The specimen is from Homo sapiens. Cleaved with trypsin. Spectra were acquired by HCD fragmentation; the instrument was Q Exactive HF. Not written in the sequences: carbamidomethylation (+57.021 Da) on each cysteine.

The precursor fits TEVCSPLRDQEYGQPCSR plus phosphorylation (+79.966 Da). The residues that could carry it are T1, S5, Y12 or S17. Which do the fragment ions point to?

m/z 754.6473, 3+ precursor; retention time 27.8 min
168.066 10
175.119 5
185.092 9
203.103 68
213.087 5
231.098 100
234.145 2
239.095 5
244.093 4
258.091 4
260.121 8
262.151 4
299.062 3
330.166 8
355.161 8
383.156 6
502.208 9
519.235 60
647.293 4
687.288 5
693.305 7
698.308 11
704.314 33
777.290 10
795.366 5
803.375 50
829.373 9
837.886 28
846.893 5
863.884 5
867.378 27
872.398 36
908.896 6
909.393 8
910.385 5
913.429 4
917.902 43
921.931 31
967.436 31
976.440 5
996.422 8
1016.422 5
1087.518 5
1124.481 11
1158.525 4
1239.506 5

The modification is assigned to S5: TEVCS(+79.97)PLRDQEYGQPCSR. The signal assigned to b2 at 231.098, b3 at 330.166 and y16^2 at 1016.422 is compatible with S5 and not with T1. There is a fit between y11^2 at 698.308, y13^2 at 803.375 and y7 at 867.378 and S5, and none between y11^2 at 698.308, y13^2 at 803.375 and y7 at 867.378 and Y12. When tested against y4 at 519.235, y6 at 704.314 and y13^2 at 803.375, the placement at S5 holds and the placement at S17 does not.

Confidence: 0.99
Ion assignments: 175.119 (y1), 203.103 (a2), 213.087 (b2-H2O), 231.098 (b2), 244.093 (int. DQ), 258.091 (int. PC), 260.121 (y4^2), 262.151 (y2), 330.166 (b3), 502.208 (y4-NH3), 519.235 (y4), 647.293 (y5), 687.288 (y6-NH3), 698.308 (y11^2), 704.314 (y6), 803.375 (y13^2), 837.886 (y14-H3PO4^2), 867.378 (y7), 917.902 (y15-H3PO4^2), 967.436 (y16-H3PO4^2), 996.422 (y8), 1016.422 (y16^2), 1124.481 (y9), 1239.506 (y10)